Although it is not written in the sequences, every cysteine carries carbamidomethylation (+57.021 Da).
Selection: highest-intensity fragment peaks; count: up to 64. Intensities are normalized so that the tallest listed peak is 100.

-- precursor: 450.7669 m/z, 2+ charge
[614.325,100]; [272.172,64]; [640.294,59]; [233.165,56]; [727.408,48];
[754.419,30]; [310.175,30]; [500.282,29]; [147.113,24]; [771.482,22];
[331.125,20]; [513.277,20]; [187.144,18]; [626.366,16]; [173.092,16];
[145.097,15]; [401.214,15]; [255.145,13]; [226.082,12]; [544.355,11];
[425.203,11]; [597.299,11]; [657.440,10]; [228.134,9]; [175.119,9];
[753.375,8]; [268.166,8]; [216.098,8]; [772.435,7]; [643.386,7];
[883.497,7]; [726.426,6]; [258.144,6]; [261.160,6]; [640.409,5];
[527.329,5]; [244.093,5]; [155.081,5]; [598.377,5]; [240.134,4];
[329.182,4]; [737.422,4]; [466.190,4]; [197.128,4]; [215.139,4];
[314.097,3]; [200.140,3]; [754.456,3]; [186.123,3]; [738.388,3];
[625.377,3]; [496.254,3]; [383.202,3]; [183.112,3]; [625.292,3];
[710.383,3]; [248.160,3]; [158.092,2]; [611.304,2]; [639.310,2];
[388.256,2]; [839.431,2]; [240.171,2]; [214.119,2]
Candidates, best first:
- [+42.0106]-SNLRLQK - confident
Formula: C38H69N13O12
Theoretical neutral mass: 899.5189 Da
Precursor mass error: +0.4 ppm
Bonds covered: 6 of 6
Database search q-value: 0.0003
Protein's organism: Caenorhabditis elegans
Annotation:
147.11: y1
216.10: a2
226.08: b2-H2O
244.09: b2
258.14: y2-NH3
329.18: a3
388.26: y3
496.25: b4-NH3
513.28: b4
527.33: y4-NH3
544.36: y4
626.37: b5
640.41: y5-NH3
657.44: y5
726.43: a6
754.42: b6
754.46: y6-NH3
771.48: y6

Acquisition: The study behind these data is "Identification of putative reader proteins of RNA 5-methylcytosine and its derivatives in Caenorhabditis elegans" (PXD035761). Species of origin: Caenorhabditis elegans. Sample conditions: material: whole worm lysate, RNA bait pulldown; time: gravid adult; medium: NGM plates with E. coli HB101. Proteins were cut into peptides with trypsin. Spectra from Q Exactive. Multiply charged fragments may be listed at their singly charged m/z, since the data were charge-deconvoluted.